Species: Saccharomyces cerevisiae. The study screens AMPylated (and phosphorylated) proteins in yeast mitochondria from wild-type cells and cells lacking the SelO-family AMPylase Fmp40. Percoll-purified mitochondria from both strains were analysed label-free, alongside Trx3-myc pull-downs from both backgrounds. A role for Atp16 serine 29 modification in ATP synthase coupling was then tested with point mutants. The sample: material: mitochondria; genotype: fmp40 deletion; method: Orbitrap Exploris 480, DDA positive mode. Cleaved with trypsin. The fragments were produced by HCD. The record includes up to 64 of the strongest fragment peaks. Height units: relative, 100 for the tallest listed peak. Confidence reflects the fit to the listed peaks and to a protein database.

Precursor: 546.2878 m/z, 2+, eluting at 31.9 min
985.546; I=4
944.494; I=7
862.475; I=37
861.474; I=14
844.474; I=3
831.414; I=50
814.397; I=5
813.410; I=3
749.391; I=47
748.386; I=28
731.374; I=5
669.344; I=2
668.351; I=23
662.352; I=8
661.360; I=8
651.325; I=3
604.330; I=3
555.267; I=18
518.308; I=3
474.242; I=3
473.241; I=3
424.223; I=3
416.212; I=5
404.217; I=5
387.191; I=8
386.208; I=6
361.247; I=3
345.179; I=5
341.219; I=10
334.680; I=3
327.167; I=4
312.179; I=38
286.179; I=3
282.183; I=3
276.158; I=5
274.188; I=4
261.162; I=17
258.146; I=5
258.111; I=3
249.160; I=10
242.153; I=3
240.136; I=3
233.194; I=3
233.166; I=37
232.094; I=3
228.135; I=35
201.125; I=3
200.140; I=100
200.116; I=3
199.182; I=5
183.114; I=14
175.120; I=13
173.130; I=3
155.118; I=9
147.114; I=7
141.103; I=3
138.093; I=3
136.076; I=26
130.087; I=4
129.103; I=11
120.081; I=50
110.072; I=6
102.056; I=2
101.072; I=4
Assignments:
175.120 → y1 +R
312.179 → y2 +H
555.267 → y4 +QD
668.351 → y5 +L
334.680 → y5^2
831.414 → y6 +Y
416.212 → y6^2
944.494 → y7 +L
261.162 → b2 +FL
424.223 → b3 +Y
651.325 → y5-17
813.410 → y6-18
814.397 → y6-17
233.166 → a2
101.072 → imm Q
110.072 → imm H
120.081 → imm F
136.076 → imm Y
Peptide call: FLYLQDHR [very strong]
Chemical formula: C51H74N14O13
Calculated mass: 1090.5560 Da
Precursor error: +4.6 ppm
Matched intensity: 40%
Cleavages seen: 6 of 7
Protein: ARS-binding factor 2, mitochondrial (ABF2, Q02486)
Protein's organism: Saccharomyces cerevisiae
Neutral mass: 1090.561 Da
Termini: one end was not made by the enzyme
Residues whose order the peaks leave open: Q5-D6